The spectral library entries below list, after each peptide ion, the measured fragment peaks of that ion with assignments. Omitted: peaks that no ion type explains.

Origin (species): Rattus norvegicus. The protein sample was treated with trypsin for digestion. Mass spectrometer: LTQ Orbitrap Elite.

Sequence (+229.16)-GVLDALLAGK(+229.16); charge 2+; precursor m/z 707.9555
230.170 (1000) "tag ion";
287.192 (249) "b1";
358.266 (232) "a2";
376.276 (468) "y1";
386.260 (306) "b2";
433.297 (378) "y2";
499.346 (184) "b3";
504.333 (376) "y3";
614.371 (669) "b4";
617.420 (281) "y4";
685.415 (218) "b5";
798.489 (327) "b6";
801.543 (326) "y6";
911.584 (320) "b7";
916.573 (141) "y7";
982.625 (157) "b8";
1029.665 (182) "y8"
Assignment confidence: secure, 99%

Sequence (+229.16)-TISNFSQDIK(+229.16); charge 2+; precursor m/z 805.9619
120.081 (55) "immonium F";
230.170 (1000) "tag ion";
303.223 (111) "a1";
331.218 (361) "b1";
376.276 (447) "y1";
416.307 (96) "a2";
444.302 (253) "b2";
489.360 (538) "y2";
531.334 (159) "b3";
604.387 (123) "y3";
617.379 (45) "a4";
645.377 (192) "b4";
732.445 (93) "y4";
792.447 (86) "b5";
796.953 (93) "p-H2O^2";
819.476 (207) "y5";
879.478 (68) "b6";
966.544 (88) "y6";
1007.531 (74) "b7";
1080.588 (66) "y7";
1122.564 (355) "b8";
1167.621 (164) "y8";
1235.646 (63) "b9";
1280.697 (81) "y9"
Assignment confidence: secure, 99%

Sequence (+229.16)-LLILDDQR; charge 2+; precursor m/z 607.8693
101.071 (25) "immonium Q";
112.087 (28) "immonium R-NH3";
157.108 (22) "y1-H2O";
158.092 (53) "y1-NH3";
175.119 (229) "y1";
199.180 (24) "int. LI-CO";
227.175 (25) "int. LI";
230.170 (359) "tag ion";
244.093 (19) "int. DQ";
285.167 (57) "y2-H2O";
286.151 (126) "y2-NH3";
303.177 (1000) "y2";
315.259 (123) "a1";
343.254 (250) "b1";
401.178 (19) "y3-NH3";
418.205 (141) "y3";
428.344 (29) "a2";
456.338 (266) "b2";
533.231 (22) "y4";
541.427 (30) "a3";
569.422 (209) "b3";
629.291 (16) "y5-NH3";
646.317 (39) "y5";
682.506 (62) "b4";
759.397 (41) "y6";
797.534 (131) "b5";
872.485 (106) "y7";
912.560 (224) "b6"
Assignment confidence: secure, 99%